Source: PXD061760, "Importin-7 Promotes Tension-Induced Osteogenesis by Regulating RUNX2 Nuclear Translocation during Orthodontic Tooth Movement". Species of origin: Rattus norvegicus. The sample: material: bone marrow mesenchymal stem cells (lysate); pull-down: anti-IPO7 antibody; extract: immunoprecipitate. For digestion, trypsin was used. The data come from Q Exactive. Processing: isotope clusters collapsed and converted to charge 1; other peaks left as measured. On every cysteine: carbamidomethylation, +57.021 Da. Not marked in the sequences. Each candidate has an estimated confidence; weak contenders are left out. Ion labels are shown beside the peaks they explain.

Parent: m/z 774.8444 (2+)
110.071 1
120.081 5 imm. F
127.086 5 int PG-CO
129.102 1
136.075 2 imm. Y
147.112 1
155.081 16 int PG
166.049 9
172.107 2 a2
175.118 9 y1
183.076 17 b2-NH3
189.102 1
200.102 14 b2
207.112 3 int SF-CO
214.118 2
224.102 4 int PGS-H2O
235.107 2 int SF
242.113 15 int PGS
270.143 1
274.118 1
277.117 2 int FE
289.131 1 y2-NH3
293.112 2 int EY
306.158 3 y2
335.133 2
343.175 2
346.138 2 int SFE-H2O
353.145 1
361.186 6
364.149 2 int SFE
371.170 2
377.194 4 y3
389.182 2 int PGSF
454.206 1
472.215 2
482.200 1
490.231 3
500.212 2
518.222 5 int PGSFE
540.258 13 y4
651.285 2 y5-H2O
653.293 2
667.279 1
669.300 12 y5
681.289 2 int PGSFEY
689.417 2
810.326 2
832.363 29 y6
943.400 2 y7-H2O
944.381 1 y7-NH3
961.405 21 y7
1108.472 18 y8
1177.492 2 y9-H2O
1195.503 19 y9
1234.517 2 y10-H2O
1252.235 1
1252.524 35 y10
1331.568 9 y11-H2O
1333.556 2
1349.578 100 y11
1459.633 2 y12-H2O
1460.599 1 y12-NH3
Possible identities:
1. AQPGSFEYEYAMR (99%)
Formula: C69H97N17O22S; Theoretical neutral mass: 1547.6715 Da; Mass error: +1.8 ppm; Share of listed intensity explained: 89%; Bond coverage: 11 of 12; Observed mass: 1547.674 Da; Cleavage: one end was not made by the enzyme; Order not shown by the fragments: A1-Q2